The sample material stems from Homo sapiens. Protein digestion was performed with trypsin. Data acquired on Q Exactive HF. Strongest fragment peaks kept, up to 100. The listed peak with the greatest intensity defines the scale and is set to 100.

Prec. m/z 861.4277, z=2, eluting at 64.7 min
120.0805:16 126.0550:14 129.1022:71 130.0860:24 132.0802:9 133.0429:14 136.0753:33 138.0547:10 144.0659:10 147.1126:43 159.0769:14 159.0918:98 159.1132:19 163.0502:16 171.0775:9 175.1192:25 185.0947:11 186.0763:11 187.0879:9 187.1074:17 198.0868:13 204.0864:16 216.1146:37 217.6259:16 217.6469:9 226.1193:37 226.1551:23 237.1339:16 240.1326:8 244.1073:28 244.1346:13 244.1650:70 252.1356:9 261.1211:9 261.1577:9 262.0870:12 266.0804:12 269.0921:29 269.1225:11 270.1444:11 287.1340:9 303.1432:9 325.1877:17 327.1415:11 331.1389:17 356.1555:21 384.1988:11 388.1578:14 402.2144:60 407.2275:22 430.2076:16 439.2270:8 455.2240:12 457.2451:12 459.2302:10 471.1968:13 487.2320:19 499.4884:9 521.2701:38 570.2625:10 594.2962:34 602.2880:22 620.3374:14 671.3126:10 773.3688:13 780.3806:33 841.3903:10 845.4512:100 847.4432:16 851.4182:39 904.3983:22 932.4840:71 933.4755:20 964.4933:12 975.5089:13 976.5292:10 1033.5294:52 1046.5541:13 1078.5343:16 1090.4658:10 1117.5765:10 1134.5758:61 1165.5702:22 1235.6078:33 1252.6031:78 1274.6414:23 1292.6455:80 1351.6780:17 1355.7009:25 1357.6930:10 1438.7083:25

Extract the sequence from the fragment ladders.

The 2+ precursor ion, m/z 861.4277, has neutral mass 1720.841 Da.

The y ladder begins at 19.018 (water plus a proton) and is read from the C-terminus:
y1 147.1126: +128.0948 = K
y2 244.1650: +97.0524 = P
y3 407.2275: +163.0625 = Y
y4 521.2701: +114.0426 = N
y5 620.3374: +99.0673 = V
y7 845.4512: +225.1138 = a gap that could be P + Q
y8 932.4840: +87.0328 = S
y9 1033.5294: +101.0454 = T
y10 1134.5758: +101.0464 = T
y12 1292.6455: +158.0697 = a gap that could be A + S, or G + T
What remains between the final y ion and the whole peptide (MH+)? 429.20 = a stretch of undetermined residues

We read the b series from the N-terminus, starting from a proton (1.007):
b2 187.1074: +186.1001 = a gap that could be S + V
b4 430.2076: +243.1002 = a gap that could be D + Q, or E + N, or G + W
b5 487.2320: +57.0244 = G

Given the precursor mass, the b ion at 487.2320 and the y ion at 1134.5758 break bonds that are 101.05 apart: T

Together the steps give {186.1001}{243.1002}GTTTS{225.1138}VNYPK, with each open stretch written as its mass.

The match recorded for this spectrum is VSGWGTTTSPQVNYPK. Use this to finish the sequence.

- VS: calculated 186.100, observed 186.1001
- GW: calculated 243.101, observed 243.1002
- PQ: calculated 225.111, observed 225.1138
Peptide mass: 1720.842 Da (calculated).

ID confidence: high
Peak assignments:
147.1126 → y1
244.1650 → y2
407.2275 → y3
521.2701 → y4
620.3374 → y5
845.4512 → y7
932.4840 → y8
1033.5294 → y9
1134.5758 → y10
1292.6455 → y12
187.1074 → b2
430.2076 → b4
487.2320 → b5
129.1022 → y1-H2O
130.0860 → y1-NH3
226.1551 → y2-H2O
1274.6414 → y12-H2O
226.1193 → b3-H2O
570.2625 → b6-H2O
671.3126 → b7-H2O
159.1132 → a2
402.2144 → a4
159.0769 → int GT
216.1146 → int GW-CO
244.1073 → int GW
261.1211 → int YP
325.1877 → int PQV
331.1389 → int SGW
388.1578 → int SGWG
439.2270 → int PQVN
602.2880 → int PQVNY
136.0753 → immonium Y
159.0918 → immonium W